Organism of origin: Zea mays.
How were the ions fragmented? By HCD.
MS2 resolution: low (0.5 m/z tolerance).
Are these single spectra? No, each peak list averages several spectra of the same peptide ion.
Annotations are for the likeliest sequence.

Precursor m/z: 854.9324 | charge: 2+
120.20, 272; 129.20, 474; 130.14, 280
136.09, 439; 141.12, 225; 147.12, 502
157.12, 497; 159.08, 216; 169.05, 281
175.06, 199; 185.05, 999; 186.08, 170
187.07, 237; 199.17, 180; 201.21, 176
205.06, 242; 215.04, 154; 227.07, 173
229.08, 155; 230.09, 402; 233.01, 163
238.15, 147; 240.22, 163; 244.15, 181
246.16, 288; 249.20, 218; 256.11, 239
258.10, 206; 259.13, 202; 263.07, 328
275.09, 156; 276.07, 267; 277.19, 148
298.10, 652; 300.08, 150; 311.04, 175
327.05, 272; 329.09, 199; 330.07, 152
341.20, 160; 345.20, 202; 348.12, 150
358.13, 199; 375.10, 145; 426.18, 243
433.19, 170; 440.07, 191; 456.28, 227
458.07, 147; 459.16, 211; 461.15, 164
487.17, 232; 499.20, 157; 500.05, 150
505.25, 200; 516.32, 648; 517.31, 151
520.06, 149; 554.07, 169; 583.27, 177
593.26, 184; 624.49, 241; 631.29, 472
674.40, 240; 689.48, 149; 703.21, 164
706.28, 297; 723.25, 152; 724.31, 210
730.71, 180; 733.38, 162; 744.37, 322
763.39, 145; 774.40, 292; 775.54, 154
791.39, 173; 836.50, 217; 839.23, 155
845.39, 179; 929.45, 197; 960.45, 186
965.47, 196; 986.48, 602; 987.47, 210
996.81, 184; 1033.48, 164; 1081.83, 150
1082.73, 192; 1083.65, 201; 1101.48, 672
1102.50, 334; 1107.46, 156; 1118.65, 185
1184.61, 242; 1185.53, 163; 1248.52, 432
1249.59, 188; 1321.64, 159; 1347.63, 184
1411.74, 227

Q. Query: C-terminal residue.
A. Residue: lysine (K).

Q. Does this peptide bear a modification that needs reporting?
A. Reportable modification: yes; oxidation on M5.

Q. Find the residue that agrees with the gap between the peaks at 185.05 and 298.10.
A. Spacing 113.05 -> leucine or isoleucine (L/I), residue mass 113.08.

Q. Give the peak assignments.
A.
  136.09 Y immonium
  147.12 y(1)
  157.12 a(2)
  185.05 b(2)
  229.08 y(2)-NH3
  246.16 y(2)
  298.10 b(3)
  345.20 y(3)
  433.19 a(4)
  459.16 y(4)
  461.15 b(4)
  499.20 y(5)-NH3
  516.32 y(5)
  517.31 y(5) iso1
  631.29 y(6)
  706.28 y(13)^2 or b(6)-NH3
  723.25 b(6)
  744.37 y(7)
  929.45 y(9)
  965.47 b(9)
  986.48 y(10)
  987.47 y(10) iso1
  1101.48 y(11)
  1102.50 y(11) iso1
  1248.52 y(12)
  1249.59 y(12) iso1
  1411.74 y(13)

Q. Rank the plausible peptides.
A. ALLYM(ox)DGGQIDGNVVK
Assignment confidence: secure
Other candidates: none found

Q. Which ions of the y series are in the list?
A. y1, y2, y3, y4, y5, y6, y7, y9, y10, y11, y12 and y13.